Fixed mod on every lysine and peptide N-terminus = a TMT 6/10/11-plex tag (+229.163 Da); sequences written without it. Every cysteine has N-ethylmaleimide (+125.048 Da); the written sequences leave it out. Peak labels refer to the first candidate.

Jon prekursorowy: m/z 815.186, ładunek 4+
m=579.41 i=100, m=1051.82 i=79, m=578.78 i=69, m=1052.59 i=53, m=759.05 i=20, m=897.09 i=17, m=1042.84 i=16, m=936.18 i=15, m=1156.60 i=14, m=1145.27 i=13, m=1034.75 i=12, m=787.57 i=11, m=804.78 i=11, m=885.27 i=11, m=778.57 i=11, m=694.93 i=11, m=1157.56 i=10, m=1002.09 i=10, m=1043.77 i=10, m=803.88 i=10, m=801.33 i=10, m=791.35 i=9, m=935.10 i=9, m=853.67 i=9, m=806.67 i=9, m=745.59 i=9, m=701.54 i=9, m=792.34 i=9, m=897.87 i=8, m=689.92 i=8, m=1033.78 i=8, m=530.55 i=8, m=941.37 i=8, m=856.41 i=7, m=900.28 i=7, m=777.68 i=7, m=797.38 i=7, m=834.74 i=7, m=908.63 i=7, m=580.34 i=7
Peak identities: y8++ at 530.55, y9+ at 1156.60, y9++ at 578.78, y14++ at 834.74, y15++ at 885.27, b6+ at 856.41, b14++ at 853.67, b15++ at 897.09, b17++ at 1002.09, b18++ at 1051.82, y9+ isotope at 1157.56
Ranking:
- EAEALLQSM[+15.9949]GLTTDSPIVPPPMSPSSK (60%)
Measured neutral mass: 3256.715 Da

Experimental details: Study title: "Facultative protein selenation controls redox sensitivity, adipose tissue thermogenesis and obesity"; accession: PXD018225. Organism(s): Mus musculus. Digestion of the proteins employed trypsin. Which instrument and fragmentation? LTQ Orbitrap Velos and CID. Expect fragment mass errors of up to 0.5 m/z.